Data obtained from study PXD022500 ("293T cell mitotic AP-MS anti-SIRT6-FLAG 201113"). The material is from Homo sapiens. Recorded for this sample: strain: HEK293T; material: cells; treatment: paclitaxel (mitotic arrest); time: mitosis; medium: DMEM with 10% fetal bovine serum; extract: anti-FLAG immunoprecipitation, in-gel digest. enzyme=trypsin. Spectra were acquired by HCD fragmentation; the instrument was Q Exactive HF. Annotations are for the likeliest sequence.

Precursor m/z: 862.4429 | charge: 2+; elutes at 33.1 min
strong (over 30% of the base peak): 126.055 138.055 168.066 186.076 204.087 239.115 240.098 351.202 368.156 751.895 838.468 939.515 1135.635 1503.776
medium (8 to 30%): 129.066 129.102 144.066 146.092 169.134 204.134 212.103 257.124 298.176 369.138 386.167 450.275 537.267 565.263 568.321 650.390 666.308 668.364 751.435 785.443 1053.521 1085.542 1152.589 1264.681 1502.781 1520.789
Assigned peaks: y2 = 204.13 | y3 = 351.20 | y4 = 450.28 | y6 = 650.39 | y7 = 751.44 | y8 = 838.47 | y9 = 939.52 | y11 = 1135.64 | y11^2 = 568.32 | y12 = 1264.68 | b2 = 257.12 | b3 = 386.17 | y1-H2O = 129.10 | b2-H2O = 239.12 | b2-NH3 = 240.10 | b3-H2O = 368.16 | b3-NH3 = 369.14 | b5-NH3 = 565.26 | b6-NH3 = 666.31 | b10-H2O = 1053.52 | b11-H2O = 1152.59 | oxonium HexNAc fragment = 138.06 | oxonium HexNAc fragment = 144.07 | oxonium HexNAc-2H2O = 168.07 | oxonium HexNAc-H2O = 186.08 | oxonium HexNAc = 204.09 | Y0 = 1520.79 | internal PVT = 298.18
Shortlist:
#1 QQEPVTSTSLVFGK, carrying O-linked sugar of composition HexNAc1 (+203.079 Da) at an undetermined site - high
Observed mass: 1722.871 Da